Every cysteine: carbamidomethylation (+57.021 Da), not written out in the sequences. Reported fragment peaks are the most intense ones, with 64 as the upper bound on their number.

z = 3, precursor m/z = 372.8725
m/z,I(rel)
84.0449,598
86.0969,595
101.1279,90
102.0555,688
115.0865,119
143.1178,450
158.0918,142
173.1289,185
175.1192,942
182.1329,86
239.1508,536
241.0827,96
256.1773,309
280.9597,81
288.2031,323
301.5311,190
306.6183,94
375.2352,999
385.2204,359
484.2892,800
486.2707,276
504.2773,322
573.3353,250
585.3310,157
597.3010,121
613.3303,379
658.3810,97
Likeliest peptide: VRLDEESLR
Posterior probability: 0.99
PTMs: none | Formula: C46H81N15O17 | Cleavages seen: 6 of 8 | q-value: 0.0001 | Residues whose order the peaks leave open: V1-R2, L3-D4
Identified fragments: 84.04 is E-H2O immonium, 86.10 is L/I immonium, 102.06 is E immonium, 158.09 is y1-NH3, 175.12 is y1, 239.15 is b2-NH3, 256.18 is b2, 288.20 is y2, 375.24 is y3, 385.22 is internal RLD, 484.29 is b4, 486.27 is y4-H2O, 504.28 is y4, 613.33 is b5

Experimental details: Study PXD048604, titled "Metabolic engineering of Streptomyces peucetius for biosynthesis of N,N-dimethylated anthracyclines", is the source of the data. The sample was prepared from Streptomyces peucetius subsp. caesius. The peptides result from digestion with trypsin. Data were collected with HCD fragmentation on Q Exactive HF.